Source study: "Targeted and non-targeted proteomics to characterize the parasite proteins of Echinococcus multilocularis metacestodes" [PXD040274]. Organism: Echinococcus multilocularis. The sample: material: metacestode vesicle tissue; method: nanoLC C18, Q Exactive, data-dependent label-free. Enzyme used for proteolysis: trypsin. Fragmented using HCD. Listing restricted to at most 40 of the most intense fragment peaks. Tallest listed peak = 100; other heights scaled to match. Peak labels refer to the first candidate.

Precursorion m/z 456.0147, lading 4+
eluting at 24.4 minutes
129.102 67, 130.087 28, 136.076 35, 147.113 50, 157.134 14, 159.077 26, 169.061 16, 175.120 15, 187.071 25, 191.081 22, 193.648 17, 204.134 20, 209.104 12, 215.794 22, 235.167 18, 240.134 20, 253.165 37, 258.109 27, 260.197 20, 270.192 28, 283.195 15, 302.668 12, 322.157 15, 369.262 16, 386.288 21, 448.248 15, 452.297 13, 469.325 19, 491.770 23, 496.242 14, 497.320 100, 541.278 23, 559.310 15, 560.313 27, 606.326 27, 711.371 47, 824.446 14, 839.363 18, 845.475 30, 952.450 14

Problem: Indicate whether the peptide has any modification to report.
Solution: No reportable modification.

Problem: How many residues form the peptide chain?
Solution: Peptide length = 16 residues.

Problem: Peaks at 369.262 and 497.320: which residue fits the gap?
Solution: Peak-to-peak difference 128.058; matches glutamine (Q), residue mass 128.059.

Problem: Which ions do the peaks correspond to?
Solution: 147.113 y1 +K | 260.197 y2 +I | 845.475 y7 | 491.770 y8++ +H | 606.326 y11++ +SAA | 270.192 b2 +IR | 369.262 b3 +V | 497.320 b4 +Q | 129.102 y1-H2O | 130.087 y1-NH3 | 253.165 b2-NH3 | 469.325 a4

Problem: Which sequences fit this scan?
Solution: IRVQISAAHSQEQIIK, 99%

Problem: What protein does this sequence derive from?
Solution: 2 amino 3 ketobutyrate coenzyme A ligase (EmuJ_000107200, A0A087VY86), residues 390 to 405.

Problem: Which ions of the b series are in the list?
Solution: b2, b3 and b4.

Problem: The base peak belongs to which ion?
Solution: Identity of m/z 497.320: b4 - the first 4 residues (IRVQ), charge 1+.